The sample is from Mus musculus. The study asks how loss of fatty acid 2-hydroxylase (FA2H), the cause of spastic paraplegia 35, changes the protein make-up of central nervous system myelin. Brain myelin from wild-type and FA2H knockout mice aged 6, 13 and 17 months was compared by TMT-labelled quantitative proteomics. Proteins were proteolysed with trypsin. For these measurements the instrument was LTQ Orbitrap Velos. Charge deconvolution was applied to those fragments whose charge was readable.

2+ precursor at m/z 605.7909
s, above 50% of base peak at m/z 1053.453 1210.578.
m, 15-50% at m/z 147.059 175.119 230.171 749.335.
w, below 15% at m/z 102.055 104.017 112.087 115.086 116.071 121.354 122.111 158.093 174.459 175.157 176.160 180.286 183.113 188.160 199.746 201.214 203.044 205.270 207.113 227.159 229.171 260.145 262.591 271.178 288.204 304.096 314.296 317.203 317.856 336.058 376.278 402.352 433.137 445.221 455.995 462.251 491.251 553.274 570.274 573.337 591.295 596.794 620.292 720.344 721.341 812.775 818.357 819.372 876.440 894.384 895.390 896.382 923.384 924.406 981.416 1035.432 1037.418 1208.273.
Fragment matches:
y1 175.119
y2 288.204
y3 462.251
y4 591.295
y5 720.344
y6 894.384
b1 317.203
b2 491.251
b3 620.292
b4 749.335
b5 923.384
y1-NH3 158.093
y2-NH3 271.178
y3-NH3 445.221
a4 721.341
a5 895.390
precursor-H2O++ 596.794
precursor 1210.578
Imm-E 102.055
Imm-R-NH3 112.087
tag ion 230.171
Ranking:
* [+229.1629]-SC[+71.0371]EEC[+71.0371]LR [0.99]
Molecular formula: C45[13C]4H84N13[15N]O17S2
Calculated mass: 1209.5685 Da
Precursor error: -1.0 ppm
Intensity explained: 54%
Bond coverage: 6 of 6
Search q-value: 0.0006
Source protein: Pituitary tumor-transforming gene 1 protein-interacting protein (Pttg1ip, Q8R143)
Protein positions: 44-50
Organism: Mus musculus
Order not shown by the fragments: none